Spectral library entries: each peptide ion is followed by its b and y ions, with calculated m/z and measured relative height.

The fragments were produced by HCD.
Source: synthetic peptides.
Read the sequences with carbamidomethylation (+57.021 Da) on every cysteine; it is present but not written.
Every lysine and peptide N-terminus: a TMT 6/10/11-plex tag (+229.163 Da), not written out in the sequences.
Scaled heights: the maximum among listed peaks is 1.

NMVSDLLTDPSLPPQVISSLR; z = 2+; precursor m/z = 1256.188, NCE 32
175.119: 0.03 y1
344.213: 0.08 b1
375.235: 0.01 y3
462.267: 0.03 y4
475.254: 0.14 b2
574.322: 0.16 b3
575.351: 0.03 y5
661.354: 0.05 b4
674.420: 0.02 y6
776.381: 0.34 b5
889.465: 0.18 b6
899.531: 0.04 y8
996.584: 0.37 y9
1002.549: 0.16 b7
1103.597: 0.07 b8
1109.668: 0.03 y10
1196.700: 0.02 y11
1218.624: 0.56 b9
1293.753: 1.00 y12
1402.708: 0.03 b11
1408.779: 0.05 y13
1509.827: 0.07 y14
1515.793: 0.08 b12
1622.911: 0.04 y15
1735.995: 0.06 y16
1851.022: 0.01 y17
1938.054: 0.03 y18

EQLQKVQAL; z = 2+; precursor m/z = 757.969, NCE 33
132.102: 0.01 y1
359.213: 0.22 b1
487.271: 0.17 b2
543.340: 0.37 b5^2
578.866: 0.14 y8^2
592.874: 0.53 b6^2
600.355: 0.11 b3
656.903: 1.00 b7^2
692.422: 0.55 b8^2
728.414: 0.12 b4
787.524: 0.11 y5
915.582: 0.08 y6
1028.667: 0.09 y7
1085.672: 0.03 b5
1156.725: 0.10 y8
1184.740: 0.03 b6

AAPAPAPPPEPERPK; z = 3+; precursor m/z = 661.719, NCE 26
301.207: 0.12 b1
372.244: 0.31 b2
428.266: 0.31 y5^2
540.334: 0.19 b4
589.840: 0.06 y8^2
638.367: 1.00 y9^2
708.424: 0.62 b6
722.411: 0.19 y11^2
806.456: 0.50 y13^2
841.975: 0.12 y14^2
1081.620: 0.06 y7
1128.625: 0.06 b10
1178.673: 0.12 y8

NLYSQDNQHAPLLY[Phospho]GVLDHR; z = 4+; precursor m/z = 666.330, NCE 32
156.593: 0.06 y2^2
175.119: 0.26 y1
270.648: 0.10 y4^2
312.178: 1.00 y2
344.213: 0.09 b1
348.693: 0.05 y6^2
427.205: 0.18 y3
457.297: 0.37 b2
470.208: 0.06 y7^2
526.750: 0.09 y8^2
540.289: 0.33 y4
620.361: 0.19 b3
631.818: 0.09 y10^2
639.357: 0.07 y5
665.323: 0.31 b9^2
696.379: 0.33 y6
700.841: 0.57 b10^2
707.393: 0.11 b4
749.368: 0.10 b11^2
805.910: 0.37 b12^2
862.452: 0.14 b13^2
939.408: 0.18 y7
950.478: 0.09 b6
1012.477: 0.05 b15^2
1052.492: 0.07 y8
1192.580: 0.10 b8
1262.629: 0.07 y10

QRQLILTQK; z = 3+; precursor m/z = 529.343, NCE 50
257.669: 0.60 b2^2
321.698: 0.46 b3^2
358.229: 0.39 b1
376.276: 1.00 y1
378.240: 0.28 b4^2
434.782: 0.12 b5^2
491.324: 0.04 b6^2
504.334: 0.28 y2
514.330: 0.65 b2
605.382: 0.38 y3
642.388: 0.14 b3
718.466: 0.14 y4
755.473: 0.19 b4
831.550: 0.03 y5
868.557: 0.11 b5

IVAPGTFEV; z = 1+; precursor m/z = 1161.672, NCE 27
343.254: 0.18 b1
442.323: 0.40 b2
513.360: 1.00 b3
610.413: 0.02 b4
649.319: 0.51 y6
667.434: 0.05 b5
720.356: 0.16 y7
768.482: 0.12 b6
819.425: 0.03 y8
915.550: 0.11 b7
1044.593: 0.15 b8